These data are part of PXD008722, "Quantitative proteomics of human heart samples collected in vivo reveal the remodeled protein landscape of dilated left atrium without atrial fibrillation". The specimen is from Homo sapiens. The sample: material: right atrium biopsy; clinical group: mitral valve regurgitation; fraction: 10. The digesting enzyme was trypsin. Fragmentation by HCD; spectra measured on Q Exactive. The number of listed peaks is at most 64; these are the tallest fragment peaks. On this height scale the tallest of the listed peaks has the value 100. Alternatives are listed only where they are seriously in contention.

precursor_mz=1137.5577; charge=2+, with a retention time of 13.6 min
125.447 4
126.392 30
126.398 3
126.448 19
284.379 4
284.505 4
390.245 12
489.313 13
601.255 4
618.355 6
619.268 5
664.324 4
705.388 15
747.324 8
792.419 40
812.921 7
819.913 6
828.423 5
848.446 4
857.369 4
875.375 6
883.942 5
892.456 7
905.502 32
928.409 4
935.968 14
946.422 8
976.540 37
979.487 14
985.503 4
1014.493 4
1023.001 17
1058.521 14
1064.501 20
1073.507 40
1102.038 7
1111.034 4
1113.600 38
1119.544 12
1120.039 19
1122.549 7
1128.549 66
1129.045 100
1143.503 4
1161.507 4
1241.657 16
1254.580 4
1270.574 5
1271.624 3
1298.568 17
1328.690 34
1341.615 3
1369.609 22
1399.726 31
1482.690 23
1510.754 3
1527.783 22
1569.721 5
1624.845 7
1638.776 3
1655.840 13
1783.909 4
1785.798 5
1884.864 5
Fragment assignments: 390.245 [y3 +SRK]; 489.313 [y4 +V]; 618.355 [y5 +E]; 705.388 [y6 +S]; 792.419 [y7 +S]; 905.502 [y8 +L]; 976.540 [y9 +A]; 1113.600 [y10 +H]; 1241.657 [y11 +Q]; 1328.690 [y12 +S]; 1399.726 [y13 +A]; 1527.783 [y14 +Q]; 1655.840 [y15 +Q]; 828.423 [y15(2+)]; 1783.909 [y16 +Q]; 892.456 [y16(2+)]; 935.968 [y17(2+) +S]; 979.487 [y18(2+) +S]; 1023.001 [y19(2+) +S]; 1058.521 [y20(2+) +A]; 1102.038 [y21(2+) +S]; 619.268 [b7]; 747.324 [b8 +Q]; 875.375 [b9 +Q]; 946.422 [b10 +A]; 1161.507 [b12 +SQ]; 1298.568 [b13 +H]; 1369.609 [b14 +A]; 1482.690 [b15 +L]; 1569.721 [b16 +S]; 1785.798 [b18 +SE]; 1884.864 [b19 +V]; 1064.501 [b21(2+) +SR]; 1510.754 [y14-NH3]; 819.913 [y15-NH3(2+)]; 883.942 [y16-NH3(2+)]; 1014.493 [y19-NH3(2+)]; 601.255 [b7-H2O]; 857.369 [b9-H2O]; 928.409 [b10-H2O]; 1143.503 [b12-H2O]; 1270.574 [a13]; 1341.615 [a14]; 1128.549 [p-H2O(2+)]; 1129.045 [p-NH3(2+)]
Match: ASASSSQQQASQHALSSEVSRK (almost certain, 99%)
Molecular formula: C90H152N32O37
Calculated mass: 2273.0996 Da
Explained intensity: 80%
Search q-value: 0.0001
Protein: Myomesin-1 (MYOM1, P52179)
Residues: 64-85
Order not fixed by the main ion series: S20-R21